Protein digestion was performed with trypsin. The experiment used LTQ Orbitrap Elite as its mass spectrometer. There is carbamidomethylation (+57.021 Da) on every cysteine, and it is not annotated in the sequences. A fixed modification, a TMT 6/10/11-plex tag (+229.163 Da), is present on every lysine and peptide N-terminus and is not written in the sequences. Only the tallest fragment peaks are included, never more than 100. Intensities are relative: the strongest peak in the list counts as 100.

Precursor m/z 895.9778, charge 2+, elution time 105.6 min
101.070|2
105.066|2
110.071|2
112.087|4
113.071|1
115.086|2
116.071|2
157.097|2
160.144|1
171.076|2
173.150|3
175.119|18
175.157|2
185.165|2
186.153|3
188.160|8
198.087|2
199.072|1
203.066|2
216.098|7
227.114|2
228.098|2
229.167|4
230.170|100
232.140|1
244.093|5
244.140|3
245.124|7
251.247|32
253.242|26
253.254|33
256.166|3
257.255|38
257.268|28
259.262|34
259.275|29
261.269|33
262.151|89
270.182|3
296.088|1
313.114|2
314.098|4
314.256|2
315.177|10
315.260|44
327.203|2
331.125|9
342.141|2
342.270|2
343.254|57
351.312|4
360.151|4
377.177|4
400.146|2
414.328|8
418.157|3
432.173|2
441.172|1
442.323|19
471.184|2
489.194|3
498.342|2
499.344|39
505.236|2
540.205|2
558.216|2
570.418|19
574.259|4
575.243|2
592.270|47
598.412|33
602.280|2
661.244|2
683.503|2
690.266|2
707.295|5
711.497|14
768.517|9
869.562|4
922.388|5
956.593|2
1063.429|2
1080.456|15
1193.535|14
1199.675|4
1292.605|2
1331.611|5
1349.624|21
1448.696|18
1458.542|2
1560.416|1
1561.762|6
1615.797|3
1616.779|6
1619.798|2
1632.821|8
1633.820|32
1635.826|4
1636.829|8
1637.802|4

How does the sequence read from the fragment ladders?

The precursor, m/z 895.9778 with charge state 2+, has neutral mass 1789.941 Da.

Reading the y ions from the C-terminus, with water plus a proton (19.018) as the start:
y1 175.119: +156.101 = R
y2 262.151: +87.032 = S
y3 377.177: +115.026 = D
y4 505.236: +128.059 = Q
y5 592.270: +87.034 = S
y6 707.295: +115.025 = D
y8 922.388: +215.093 = perhaps N + T, or Q + S (order unknown)
y10 1080.456: +158.068 = perhaps A + S, or G + T (order unknown)
y11 1193.535: +113.079 = L/I
y12 1292.605: +99.070 = V
y13 1349.624: +57.019 = G
y14 1448.696: +99.072 = V
Delta mass, final y ion to intact peptide (MH+): 342.25 = L/I with the terminal +229.16

b series, read from the N-terminus, starting from a proton (1.007):
b1 343.254: +342.247 = L/I with the terminal +229.16
b2 442.323: +99.069 = V
b3 499.344: +57.021 = G
b4 598.412: +99.068 = V
b5 711.497: +113.085 = L/I
b6 768.517: +57.020 = G
b7 869.562: +101.045 = T
b8 956.593: +87.031 = S
b10 1199.675: +243.082 = perhaps D + Q, or E + N, or G + W (order unknown)

From b 956.593, y 707.295 and the neutral mass: 128.07 = Q

The match is LVGVIGTSQDSQDSR (calculated mass 1789.937 Da). These steps cannot tell L from I.

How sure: almost certain, 99%
Peak assignments: {"imm Q": 101.07, "imm R-NH3": 112.09, "int. VG": 157.10, "y1": 175.12, "int. SQ-H2O": 198.09, "int. DS": 203.07, "int. SQ": 216.10, "intact tag": 230.17, "int. QD": 244.09, "y2-H2O": 244.14, "y2-NH3": 245.12, "int. VGV": 256.17, "y2": 262.15, "int. GVI": 270.18, "int. SQD-H2O": 313.11, "a1": 315.26, "int. GVIG": 327.20, "int. SQD": 331.13, "b1": 343.25, "y3-NH3": 360.15, "y3": 377.18, "a2": 414.33, "int. SQDS": 418.16, "int. TSQD": 432.17, "b2": 442.32, "b3": 499.34, "y4": 505.24, "a4": 570.42, "y5-H2O": 574.26, "y5-NH3": 575.24, "y5": 592.27, "b4": 598.41, "a5": 683.50, "y6-NH3": 690.27, "y6": 707.30, "b5": 711.50, "b6": 768.52, "b7": 869.56, "y8": 922.39, "b8": 956.59, "y10-NH3": 1063.43, "y10": 1080.46, "y11": 1193.54, "b10": 1199.68, "y12": 1292.61, "y13-H2O": 1331.61, "y13": 1349.62, "y14": 1448.70}